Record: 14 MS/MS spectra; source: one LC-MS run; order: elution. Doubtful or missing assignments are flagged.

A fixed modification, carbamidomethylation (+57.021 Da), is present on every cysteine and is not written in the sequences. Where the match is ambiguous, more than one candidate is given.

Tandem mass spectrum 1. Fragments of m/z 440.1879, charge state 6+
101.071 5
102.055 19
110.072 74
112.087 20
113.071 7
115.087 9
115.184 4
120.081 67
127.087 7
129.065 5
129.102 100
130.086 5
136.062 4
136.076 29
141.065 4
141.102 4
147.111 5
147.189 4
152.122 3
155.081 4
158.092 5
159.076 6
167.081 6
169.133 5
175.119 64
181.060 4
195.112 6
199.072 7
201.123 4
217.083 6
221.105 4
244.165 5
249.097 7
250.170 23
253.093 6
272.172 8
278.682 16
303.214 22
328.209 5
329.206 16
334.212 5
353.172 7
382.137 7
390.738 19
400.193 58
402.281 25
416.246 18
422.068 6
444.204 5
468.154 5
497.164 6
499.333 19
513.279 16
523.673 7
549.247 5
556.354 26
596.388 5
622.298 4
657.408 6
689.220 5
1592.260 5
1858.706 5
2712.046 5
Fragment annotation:
y1+	175.119
y2+	303.214
y3+	402.281
y4+	499.333
y4++	250.170
y5+	556.354
y5++	278.682
y6+	657.408
y6++	329.206
y1-NH3+	158.092
internal-GA-CO	101.071
internal-GP-CO	127.087
internal-GA	129.065
internal-TG-H2O	141.065
internal-GP	155.081
internal-TG	159.076
internal-HD	253.093
internal-DEH	382.137
internal-DDEH	497.164
immonium E	102.055
immonium H	110.072
immonium R-NH3	112.087
immonium F	120.081
Peptide candidates:
* TKFAS[Phospho]DDEHDEHDEN[Deamidated]GATGPVKR (strong, 85%)
PTMs: phosphorylation on S5 and deamidation on N15
Elemental formula: C105H159N32O46P
Theoretical neutral mass: 2635.0824 Da
Precursor neutral mass: 2635.084 Da

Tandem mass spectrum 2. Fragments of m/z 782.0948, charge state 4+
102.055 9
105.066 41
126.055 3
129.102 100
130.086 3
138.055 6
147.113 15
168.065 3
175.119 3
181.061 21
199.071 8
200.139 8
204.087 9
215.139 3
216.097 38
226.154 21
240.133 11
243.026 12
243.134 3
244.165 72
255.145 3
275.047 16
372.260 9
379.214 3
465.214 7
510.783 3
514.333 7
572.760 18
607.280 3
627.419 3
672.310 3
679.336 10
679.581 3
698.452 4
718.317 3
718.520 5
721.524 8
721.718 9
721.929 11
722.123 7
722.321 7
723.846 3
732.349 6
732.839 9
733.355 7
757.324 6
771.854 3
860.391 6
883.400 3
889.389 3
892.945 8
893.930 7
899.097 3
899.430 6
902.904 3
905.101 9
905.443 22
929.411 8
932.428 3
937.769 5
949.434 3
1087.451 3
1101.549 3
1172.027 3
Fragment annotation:
y1+	147.113
y2+	244.165
y3+	372.260
y5+	514.333
y6+	627.419
y7+	698.452
y17++	892.945
b2+	216.097
y1-H2O+	129.102
y1-NH3+	130.086
y2-H2O+	226.154
b2-NH3+	199.071
b8-NH3+	932.428
immonium E	102.055
Peptide candidates:
* SQPVREHDGS[Phospho]S[Phospho]PGNTGKENCEALAAKPK via the M+1 peak (moderate, 80%)
* SQPVREHDGSS[Phospho]PGNT[Phospho]GKENCEALAAKPK via the M+1 peak (very weak, 5%)
Precursor neutral mass: 3124.350 Da (M+1 peak)

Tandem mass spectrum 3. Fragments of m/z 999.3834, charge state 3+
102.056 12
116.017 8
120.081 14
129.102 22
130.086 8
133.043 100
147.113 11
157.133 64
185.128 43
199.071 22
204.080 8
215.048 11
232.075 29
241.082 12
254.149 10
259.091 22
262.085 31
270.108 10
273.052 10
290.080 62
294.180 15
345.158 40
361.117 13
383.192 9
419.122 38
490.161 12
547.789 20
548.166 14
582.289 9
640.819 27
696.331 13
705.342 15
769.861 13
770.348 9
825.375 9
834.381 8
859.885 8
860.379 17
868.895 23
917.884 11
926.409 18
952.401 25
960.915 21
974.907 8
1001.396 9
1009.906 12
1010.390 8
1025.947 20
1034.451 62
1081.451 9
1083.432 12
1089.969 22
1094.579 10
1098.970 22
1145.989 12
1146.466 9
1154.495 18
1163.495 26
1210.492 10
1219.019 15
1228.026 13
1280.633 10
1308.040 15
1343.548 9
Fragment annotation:
y1+	147.113
y2+	294.180
y5+	582.289
y6+	696.331
y10+	1094.579
y10++	547.789
y12+	1280.633
y12++	640.819
y13++	705.342
y14++	769.861
y15++	834.381
y16++	917.884
b2+	185.128
b3+	345.158
y1-H2O+	129.102
y1-NH3+	130.086
y15-H2O++	825.375
y16-H3PO4++	868.895
y17-H3PO4++	926.409
y18-H3PO4++	1009.906
y19-H3PO4++	1083.432
a2+	157.133
internal-ACE	361.117
internal-CEE	419.122
internal-ACEE	490.161
internal-CEEE	548.166
immonium E	102.056
immonium F	120.081
immonium C(cam)	133.043
Peptide candidates:
* IACEEEFS[Phospho]DS[Phospho]EEEGEGGRKNSSNFK via the M+1 peak (very strong, 99%)
PTMs: phosphorylation on S8 and phosphorylation on S10
Elemental formula: C115H177N33O55P2S
Theoretical neutral mass: 2994.1264 Da
Precursor neutral mass: 2995.128 Da (M+1 peak)

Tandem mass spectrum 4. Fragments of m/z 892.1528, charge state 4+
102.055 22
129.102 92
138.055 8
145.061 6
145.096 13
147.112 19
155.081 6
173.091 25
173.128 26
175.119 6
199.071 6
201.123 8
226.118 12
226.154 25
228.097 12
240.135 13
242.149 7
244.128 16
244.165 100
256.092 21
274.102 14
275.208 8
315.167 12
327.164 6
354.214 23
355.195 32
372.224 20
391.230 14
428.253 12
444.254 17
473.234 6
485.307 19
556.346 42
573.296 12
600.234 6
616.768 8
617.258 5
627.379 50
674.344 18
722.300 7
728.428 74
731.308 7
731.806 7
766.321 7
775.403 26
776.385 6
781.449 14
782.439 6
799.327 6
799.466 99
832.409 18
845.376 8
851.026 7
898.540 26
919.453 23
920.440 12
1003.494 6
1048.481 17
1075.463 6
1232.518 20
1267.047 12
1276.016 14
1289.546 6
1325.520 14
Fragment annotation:
y1+	147.112
y2+	244.165
y3+	372.224
y4+	485.307
y5+	556.346
y6+	627.379
y7+	728.428
y8+	799.466
y9+	898.540
b4+	444.254
b5+	573.296
b6+	674.344
b7+	775.403
b8+	832.409
b9+	919.453
b10+	1048.481
y1-H2O+	129.102
y2-H2O+	226.154
y3-H2O+	354.214
y3-NH3+	355.195
y8-H2O+	781.449
y8-NH3+	782.439
y8-H2O++	391.230
b12-H3PO4+	1232.518
b12-H3PO4++	616.768
b13-H3PO4+	1289.546
b15-H3PO4++	731.308
internal-GS	145.061
internal-AT-CO	145.096
internal-AT-H2O	155.081
internal-AT	173.091
internal-SL-CO	173.128
internal-SL	201.123
internal-QP	226.118
internal-IQ	242.149
internal-ATA	244.128
internal-GSE-H2O	256.092
internal-GSE	274.102
internal-ATAA	315.167
immonium E	102.055
b15-H3PO4++ iso1	731.806
Peptide candidates:
* SSLRETTGSES[Phospho]DGGDSSSTKSEGANGTVATAAIQPK via the M+2 peak (moderate, 65%)
* SSLRETTGSESDGGDS[Phospho]SSTKSEGAN[Deamidated]GTVATAAIQPK via the M+1 peak (very weak, 25%)
Precursor neutral mass: 3564.582 Da (M+2 peak)

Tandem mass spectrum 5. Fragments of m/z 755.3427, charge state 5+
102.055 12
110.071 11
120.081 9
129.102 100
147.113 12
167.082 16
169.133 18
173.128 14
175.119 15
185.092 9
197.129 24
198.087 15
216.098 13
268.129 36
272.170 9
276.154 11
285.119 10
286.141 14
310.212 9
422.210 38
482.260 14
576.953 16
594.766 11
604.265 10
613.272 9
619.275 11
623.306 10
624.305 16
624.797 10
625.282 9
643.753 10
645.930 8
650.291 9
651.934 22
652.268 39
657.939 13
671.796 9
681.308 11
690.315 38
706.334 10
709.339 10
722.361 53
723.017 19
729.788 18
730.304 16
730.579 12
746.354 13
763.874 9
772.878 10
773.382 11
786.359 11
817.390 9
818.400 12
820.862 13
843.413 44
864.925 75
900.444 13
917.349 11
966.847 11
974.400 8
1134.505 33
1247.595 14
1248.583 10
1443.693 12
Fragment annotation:
y1+	147.113
y2+	276.154
y6+	690.315
y7+	818.400
y11+	1134.505
y12+	1247.595
y12++	624.305
y14+	1443.693
y14++	722.361
y15++	772.878
y17++	864.925
y17+++	576.953
y18++	900.444
b13++	729.788
b19+++	657.939
y1-H2O+	129.102
y15-H2O++	763.874
b11-H2O++	643.753
b16-H3PO4++	786.359
internal-PST-H2O	268.129
internal-PST	286.141
internal-PVI	310.212
internal-PSTPV	482.260
immonium E	102.055
immonium H	110.071
y15++ iso1	773.382
Peptide candidates:
* KTSIKS[Phospho]HMSGS[Phospho]PGPGGSNTAPSTPVIGGSDKPGMEEK via the M+2 peak (very weak, 25%)
* KTSIKSHMS[Phospho]GS[Phospho]PGPGGSNTAPSTPVIGGSDKPGMEEK via the M+2 peak (very weak, 20%)
* KTS[Phospho]IKSHMSGS[Phospho]PGPGGSNTAPSTPVIGGSDKPGMEEK via the M+2 peak (very weak, 20%)
* KT[Phospho]SIKSHMSGS[Phospho]PGPGGSNTAPSTPVIGGSDKPGMEEK via the M+2 peak (very weak, 5%)
Precursor neutral mass: 3771.677 Da (M+2 peak)

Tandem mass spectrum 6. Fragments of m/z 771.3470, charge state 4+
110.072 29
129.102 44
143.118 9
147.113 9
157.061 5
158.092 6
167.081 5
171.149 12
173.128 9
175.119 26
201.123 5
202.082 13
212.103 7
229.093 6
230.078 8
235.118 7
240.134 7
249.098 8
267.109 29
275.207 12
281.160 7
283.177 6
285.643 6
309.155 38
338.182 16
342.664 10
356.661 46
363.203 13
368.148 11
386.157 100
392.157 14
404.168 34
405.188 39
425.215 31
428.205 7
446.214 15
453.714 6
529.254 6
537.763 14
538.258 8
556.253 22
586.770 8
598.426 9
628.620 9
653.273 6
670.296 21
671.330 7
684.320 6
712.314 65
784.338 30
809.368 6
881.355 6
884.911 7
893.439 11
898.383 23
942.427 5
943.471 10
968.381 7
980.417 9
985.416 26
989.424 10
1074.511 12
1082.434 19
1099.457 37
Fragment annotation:
y1+	175.119
y2+	338.182
y3+	425.215
y4+	556.253
y5+	670.296
y6+	784.338
y7+	898.383
y8+	985.416
y9+	1099.457
b2+	267.109
b3+	404.168
b6+	712.314
b6++	356.661
b7+	809.368
b7++	405.188
b8++	453.714
b16++	884.911
b17++	942.427
b17+++	628.620
y1-NH3+	158.092
y5-NH3+	653.273
y7-NH3+	881.355
y8-NH3+	968.381
y9-NH3+	1082.434
b2-H2O+	249.098
b3-H2O+	386.157
b10-H3PO4+	1074.511
b10-H3PO4++	537.763
b17-H3PO4++	893.439
a6+	684.320
internal-TV-CO	173.128
internal-TV	201.123
internal-NS	202.082
internal-PN	212.103
internal-NN	229.093
internal-ND	230.078
internal-HP	235.118
internal-PGK	283.177
internal-PPN	309.155
internal-HPPN	446.214
immonium H	110.072
Peptide candidates:
* HEHPPNPPVS[Phospho]PGKTVNDVNSNNNMSYR via the M+1 peak (strong, 95%)
PTMs: phosphorylation on S10
Elemental formula: C126H194N41O46PS
Theoretical neutral mass: 3080.3560 Da
Precursor neutral mass: 3081.359 Da (M+1 peak)

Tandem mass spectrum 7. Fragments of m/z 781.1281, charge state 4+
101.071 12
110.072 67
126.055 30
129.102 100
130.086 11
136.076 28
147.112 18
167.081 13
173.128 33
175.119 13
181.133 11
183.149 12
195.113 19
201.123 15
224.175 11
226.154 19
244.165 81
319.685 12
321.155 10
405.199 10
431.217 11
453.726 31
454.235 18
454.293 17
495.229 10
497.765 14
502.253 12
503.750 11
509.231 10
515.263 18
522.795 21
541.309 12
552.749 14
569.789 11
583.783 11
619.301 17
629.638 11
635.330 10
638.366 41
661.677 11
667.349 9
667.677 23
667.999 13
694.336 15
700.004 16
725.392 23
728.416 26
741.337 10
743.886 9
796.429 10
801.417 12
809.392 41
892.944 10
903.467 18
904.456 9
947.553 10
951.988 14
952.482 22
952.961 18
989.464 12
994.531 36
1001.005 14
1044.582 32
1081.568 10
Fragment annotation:
y1+	147.112
y2+	244.165
y10+	1044.582
y10++	522.795
y1-H2O+	129.102
y1-NH3+	130.086
y2-H2O+	226.154
y18-H2O++	1001.005
b6-H3PO4+	809.392
b6-H3PO4++	405.199
b7-H3PO4++	453.726
b8-H3PO4++	502.253
b9-H3PO4++	583.783
b10-H3PO4++	619.301
b16-H3PO4++	989.464
immonium Q	101.071
immonium H	110.072
immonium Y	136.076
Peptide candidates:
* KYREYS[Phospho]PPYAPSHQQYPPSHATPLPK via the M+2 peak (strong, 90%)
PTMs: phosphorylation on S6
Elemental formula: C141H204N37O42P
Theoretical neutral mass: 3118.4702 Da
Precursor neutral mass: 3120.483 Da (M+2 peak)

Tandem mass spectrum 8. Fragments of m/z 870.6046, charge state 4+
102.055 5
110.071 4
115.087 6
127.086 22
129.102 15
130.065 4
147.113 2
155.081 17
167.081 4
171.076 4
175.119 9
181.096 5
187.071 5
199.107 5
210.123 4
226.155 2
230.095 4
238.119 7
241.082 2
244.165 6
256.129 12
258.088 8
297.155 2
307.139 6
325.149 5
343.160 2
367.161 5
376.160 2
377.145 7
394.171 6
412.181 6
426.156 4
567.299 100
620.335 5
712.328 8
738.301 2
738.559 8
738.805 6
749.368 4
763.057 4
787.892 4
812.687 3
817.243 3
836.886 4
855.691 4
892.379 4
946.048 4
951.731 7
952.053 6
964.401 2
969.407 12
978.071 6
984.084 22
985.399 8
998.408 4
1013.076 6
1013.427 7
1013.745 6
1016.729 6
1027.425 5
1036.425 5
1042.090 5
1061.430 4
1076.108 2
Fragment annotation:
y1+	175.119
y6+	620.335
y10++	567.299
y14++	836.886
y26+++	1016.729
b2+	155.081
b3+	256.129
b4+	343.160
y14-H3PO4++	787.892
b3-H2O+	238.119
b4-H2O+	325.149
b5-H2O+	412.181
a2+	127.086
internal-PT-H2O	181.096
internal-EG	187.071
internal-PT	199.107
immonium E	102.055
Peptide candidates:
* GPTSSPCEEEGDEGEEDRTS[Phospho]DLRDEASSVTR via the M+2 peak (weak, 40%)
* GPTSSPCEEEGDEGEEDRT[Phospho]SDLRDEASSVTR via the M+2 peak (weak, 40%)
* GPTSS[Phospho]PCEEEGDEGEEDRTSDLRDEASSVTR via the M+2 peak (very weak, 10%)
Precursor neutral mass: 3478.389 Da (M+2 peak)

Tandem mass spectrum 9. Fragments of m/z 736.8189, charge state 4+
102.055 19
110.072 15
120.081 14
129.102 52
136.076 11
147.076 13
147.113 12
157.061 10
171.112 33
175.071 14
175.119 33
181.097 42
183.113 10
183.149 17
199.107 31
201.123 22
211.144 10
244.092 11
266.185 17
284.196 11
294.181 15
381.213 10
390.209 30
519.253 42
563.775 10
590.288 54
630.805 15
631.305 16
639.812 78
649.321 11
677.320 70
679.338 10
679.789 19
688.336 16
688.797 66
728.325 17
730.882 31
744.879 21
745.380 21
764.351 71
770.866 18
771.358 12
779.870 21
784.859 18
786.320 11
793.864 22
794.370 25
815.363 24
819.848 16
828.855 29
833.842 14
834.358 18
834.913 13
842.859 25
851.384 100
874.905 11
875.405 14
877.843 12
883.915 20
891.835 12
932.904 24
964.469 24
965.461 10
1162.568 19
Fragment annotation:
y1+	175.119
y3+	390.209
y4+	519.253
y5+	590.288
y6+	677.320
y7+	764.351
y8+	851.384
y9+	964.469
y11+	1162.568
y8-NH3+	834.358
b13-H3PO4++	786.320
b14-H3PO4++	842.859
immonium E	102.055
Peptide candidates:
* LREQGTES[Phospho]RSS[Phospho]T[Phospho]PLPTISSSAENTR (very weak, 20%)
* LREQGT[Phospho]ESRSS[Phospho]T[Phospho]PLPTISSSAENTR (very weak, 20%)
* LREQGTESRS[Phospho]S[Phospho]T[Phospho]PLPTISSSAENTR (very weak, 15%)
* LREQGTES[Phospho]RS[Phospho]ST[Phospho]PLPTISSSAENTR (very weak, 5%)
Precursor neutral mass: 2943.246 Da

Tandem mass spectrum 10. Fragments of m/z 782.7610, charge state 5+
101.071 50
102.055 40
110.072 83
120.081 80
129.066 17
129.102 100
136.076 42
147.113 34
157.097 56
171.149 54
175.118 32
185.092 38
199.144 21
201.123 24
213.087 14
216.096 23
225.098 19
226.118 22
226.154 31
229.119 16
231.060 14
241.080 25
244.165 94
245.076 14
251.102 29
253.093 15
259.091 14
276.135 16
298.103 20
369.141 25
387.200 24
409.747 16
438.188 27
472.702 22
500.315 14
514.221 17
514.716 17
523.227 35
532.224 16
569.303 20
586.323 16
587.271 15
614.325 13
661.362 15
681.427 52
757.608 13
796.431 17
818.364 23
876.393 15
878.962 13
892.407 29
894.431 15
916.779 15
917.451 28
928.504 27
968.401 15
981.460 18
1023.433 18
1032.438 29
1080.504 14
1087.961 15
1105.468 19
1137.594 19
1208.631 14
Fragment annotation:
y1+	147.113
y2+	244.165
y6+	681.427
y7++	409.747
y10+	1137.594
y10++	569.303
y11+	1208.631
y12++	661.362
b2+	185.092
b5+	514.221
b8++	438.188
y1-H2O+	129.102
y2-H2O+	226.154
y17-H3PO4++	878.962
b9-H3PO4++	472.702
b10-H3PO4++	523.227
a2+	157.097
internal-AFG	276.135
internal-PSSSVR	614.325
immonium Q	101.071
immonium H	110.072
immonium F	120.081
Peptide candidates:
* SPQNSHSHS[Phospho]TPSSSVRPNSPS[Phospho]PTALAFGDHPIVQPK via the M+1 peak (very weak, 15%)
* SPQNSHSHST[Phospho]PSSSVRPNSPS[Phospho]PTALAFGDHPIVQPK via the M+1 peak (very weak, 15%)
* SPQNSHSHSTPSSSVRPNS[Phospho]PS[Phospho]PTALAFGDHPIVQPK via the M+1 peak (very weak, 10%)
Precursor neutral mass: 3908.769 Da (M+1 peak)

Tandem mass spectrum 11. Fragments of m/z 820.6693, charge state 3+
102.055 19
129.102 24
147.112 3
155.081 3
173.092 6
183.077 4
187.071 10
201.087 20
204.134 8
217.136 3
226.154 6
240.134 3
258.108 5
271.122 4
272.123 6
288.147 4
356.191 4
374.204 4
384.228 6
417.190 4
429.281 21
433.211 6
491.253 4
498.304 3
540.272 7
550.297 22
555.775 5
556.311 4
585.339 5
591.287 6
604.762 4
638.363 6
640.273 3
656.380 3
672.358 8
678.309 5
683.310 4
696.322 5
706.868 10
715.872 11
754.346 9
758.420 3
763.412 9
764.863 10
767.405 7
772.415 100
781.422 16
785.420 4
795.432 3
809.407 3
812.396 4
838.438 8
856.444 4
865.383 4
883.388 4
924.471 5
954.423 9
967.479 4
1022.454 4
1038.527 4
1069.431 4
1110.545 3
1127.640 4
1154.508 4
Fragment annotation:
y1+	147.112
y2+	204.134
y4+	429.281
y6+	683.310
y7+	754.346
y8+	883.388
y9+	954.423
y11+	1154.508
b4+	374.204
y1-H2O+	129.102
y5-H3PO4+	498.304
y6-H3PO4+	585.339
y8-H3PO4+	785.420
y8-H2O+	865.383
y9-H3PO4+	856.444
b4-H2O+	356.191
b6-H3PO4+	556.311
b10-H3PO4+	1022.454
b12-H3PO4++	604.762
b13-H3PO4++	640.273
internal-GEA	258.108
internal-AEA	272.123
immonium E	102.055
Peptide candidates:
* SSKAS[Phospho]LGS[Phospho]LEGEAEAEASS[Phospho]PKGK (moderate, 65%)
* S[Phospho]SKASLGS[Phospho]LEGEAEAEASS[Phospho]PKGK (very weak, 10%)
* SS[Phospho]KASLGS[Phospho]LEGEAEAEASS[Phospho]PKGK (very weak, 10%)
Precursor neutral mass: 2458.986 Da

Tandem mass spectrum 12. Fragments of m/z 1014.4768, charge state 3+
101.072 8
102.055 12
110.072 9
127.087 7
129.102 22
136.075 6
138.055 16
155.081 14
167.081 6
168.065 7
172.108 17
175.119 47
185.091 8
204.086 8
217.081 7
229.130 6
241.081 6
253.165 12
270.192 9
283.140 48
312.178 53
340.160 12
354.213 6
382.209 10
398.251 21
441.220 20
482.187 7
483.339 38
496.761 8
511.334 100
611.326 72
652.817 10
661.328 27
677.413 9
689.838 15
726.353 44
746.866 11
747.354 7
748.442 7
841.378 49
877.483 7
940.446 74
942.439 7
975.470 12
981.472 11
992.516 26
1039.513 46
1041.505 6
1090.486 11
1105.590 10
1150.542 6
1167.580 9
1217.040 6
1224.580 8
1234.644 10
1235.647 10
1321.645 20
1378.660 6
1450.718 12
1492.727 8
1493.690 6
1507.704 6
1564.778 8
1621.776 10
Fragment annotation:
y1+	175.119
y2+	312.178
y3+	441.220
y5+	611.326
y6+	726.353
y7+	841.378
y8+	940.446
y9+	1039.513
y10+	1167.580
y12+	1321.645
y12++	661.328
y13+	1378.660
y13++	689.838
y15++	746.866
b2+	270.192
b3+	398.251
b4+	511.334
b8+	975.470
b9+	1090.486
y10-NH3+	1150.542
y12-NH3++	652.817
b2-NH3+	253.165
b2-NH3++	127.087
b6-H3PO4+	677.413
b7-H3PO4+	748.442
b8-H3PO4+	877.483
b9-H3PO4+	992.516
b9-H3PO4++	496.761
b10-H3PO4+	1105.590
b11-H3PO4+	1234.644
b13-H3PO4+	1450.718
b16-H3PO4+	1621.776
a4+	483.339
prec-H3PO4+++	981.472
internal-GP	155.081
internal-TD	217.081
internal-PGQ	283.140
internal-GPGQ	340.160
internal-PGQV	382.209
immonium Q	101.072
immonium E	102.055
immonium H	110.072
b11-H3PO4+ iso1	1235.647
Peptide candidates:
* LRQIPS[Phospho]AEDLETDGGGPGQVVDDGLEHR via the M+1 peak (very strong, 99%)
PTMs: phosphorylation on S6
Elemental formula: C123H199N38O50P
Theoretical neutral mass: 3039.3935 Da
Precursor neutral mass: 3040.409 Da (M+1 peak)

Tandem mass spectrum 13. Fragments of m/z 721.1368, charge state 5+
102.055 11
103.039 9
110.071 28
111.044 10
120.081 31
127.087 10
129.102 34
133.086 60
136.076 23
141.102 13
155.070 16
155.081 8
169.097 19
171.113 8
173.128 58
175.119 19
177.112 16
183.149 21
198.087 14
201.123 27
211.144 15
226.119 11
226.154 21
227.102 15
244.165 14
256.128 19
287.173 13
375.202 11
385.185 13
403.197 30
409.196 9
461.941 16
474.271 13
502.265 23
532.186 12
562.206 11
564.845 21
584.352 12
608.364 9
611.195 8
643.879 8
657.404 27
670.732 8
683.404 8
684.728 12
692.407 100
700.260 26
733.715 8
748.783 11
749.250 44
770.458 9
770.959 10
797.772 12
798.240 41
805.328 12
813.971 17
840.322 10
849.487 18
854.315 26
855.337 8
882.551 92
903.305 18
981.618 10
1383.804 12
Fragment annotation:
y1+	175.119
y6+	657.404
y8+	882.551
y9+	981.618
y10++	564.845
y11++	608.364
y12++	643.879
y13+	1383.804
y13++	692.407
y13+++	461.941
y15++	770.458
y16++	813.971
y17++	849.487
b3+	409.196
b12++	733.715
b13++	798.240
b15++	903.305
y13-H2O++	683.404
b11-H3PO4++	611.195
b12-H3PO4++	684.728
b13-H3PO4++	749.250
b14-H3PO4++	797.772
b15-H3PO4++	854.315
internal-PG-CO	127.087
internal-PA-CO	141.102
internal-PG	155.081
internal-PA	169.097
internal-VA	171.113
internal-SL-CO	173.128
internal-PL-CO	183.149
internal-SL	201.123
internal-PL	211.144
internal-PK	226.154
internal-EP	227.102
internal-PAS	256.128
internal-PASF	403.197
internal-PASFV	502.265
immonium E	102.055
immonium H	110.071
immonium F	120.081
y15++ iso1	770.959
Peptide candidates:
* RHDS[Phospho]SGS[Phospho]GHS[Phospho]AFEPLVASGVPASFVPKPGSLKR (very weak, 25%)
* RHDS[Phospho]S[Phospho]GSGHS[Phospho]AFEPLVASGVPASFVPKPGSLKR (very weak, 25%)
* RHDSS[Phospho]GS[Phospho]GHS[Phospho]AFEPLVASGVPASFVPKPGSLKR (very weak, 20%)
* RHDS[Phospho]S[Phospho]GS[Phospho]GHSAFEPLVASGVPASFVPKPGSLKR (very weak, 20%)
Precursor neutral mass: 3600.648 Da

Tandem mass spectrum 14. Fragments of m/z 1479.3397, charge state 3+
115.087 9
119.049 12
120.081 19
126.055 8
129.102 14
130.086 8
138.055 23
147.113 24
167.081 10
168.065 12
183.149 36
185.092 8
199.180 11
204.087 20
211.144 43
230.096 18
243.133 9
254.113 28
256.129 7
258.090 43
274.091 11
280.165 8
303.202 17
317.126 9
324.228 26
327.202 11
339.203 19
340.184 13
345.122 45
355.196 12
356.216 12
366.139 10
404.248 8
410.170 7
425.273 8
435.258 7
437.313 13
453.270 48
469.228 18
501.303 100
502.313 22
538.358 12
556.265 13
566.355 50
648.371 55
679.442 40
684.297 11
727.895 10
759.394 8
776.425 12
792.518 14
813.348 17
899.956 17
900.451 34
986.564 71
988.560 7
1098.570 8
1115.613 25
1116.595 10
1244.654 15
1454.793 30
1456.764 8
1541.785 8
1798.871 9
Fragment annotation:
y1+	147.113
y3+	303.202
y4+	404.248
y5+	501.303
y6+	648.371
y7+	776.425
y9+	986.564
y10+	1115.613
y11+	1244.654
y13+	1454.793
y13++	727.895
y16++	899.956
b3+	324.228
b4+	437.313
b6+	679.442
b7+	792.518
y1-H2O+	129.102
y1-NH3+	130.086
y7-NH3+	759.394
y10-NH3+	1098.570
a2+	199.180
internal-SP-H2O	167.081
internal-IP-CO	183.149
internal-SP	185.092
internal-IP	211.144
internal-PC-CO	230.096
internal-LE	243.133
internal-PTG	256.129
internal-PC	258.090
internal-PLQ	339.203
internal-ELP	340.184
internal-PCS	345.122
internal-PTGV	355.196
internal-LLE	356.216
internal-FFD	410.170
internal-PLLE	453.270
internal-PLEE	469.228
internal-PLLEL	566.355
internal-PCSPLE	684.297
immonium F	120.081
y16++ iso1	900.451
Peptide candidates:
* IIPLLELPS[Phospho]VS[Phospho]EDDSEEEFFDAPCSPLEEPLQFPTGVK via the M+2 peak (very weak, 30%)
* IIPLLELPS[Phospho]VSEDDS[Phospho]EEEFFDAPCSPLEEPLQFPTGVK via the M+2 peak (very weak, 20%)
* IIPLLELPSVS[Phospho]EDDS[Phospho]EEEFFDAPCSPLEEPLQFPTGVK via the M+2 peak (very weak, 15%)
* IIPLLELPS[Phospho]VSEDDSEEEFFDAPCS[Phospho]PLEEPLQFPTGVK via the M+2 peak (very weak, 10%)
Precursor neutral mass: 4434.997 Da (M+2 peak)

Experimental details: Taxonomy: Homo sapiens. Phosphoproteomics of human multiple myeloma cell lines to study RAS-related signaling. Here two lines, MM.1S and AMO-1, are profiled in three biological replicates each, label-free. The sample: health: multiple myeloma; strain: AMO-1; extract: phosphopeptide enrichment (Fe3+-IMAC). Digestion of the proteins employed trypsin. Mass spectrometer Q Exactive Plus, fragmentation HCD.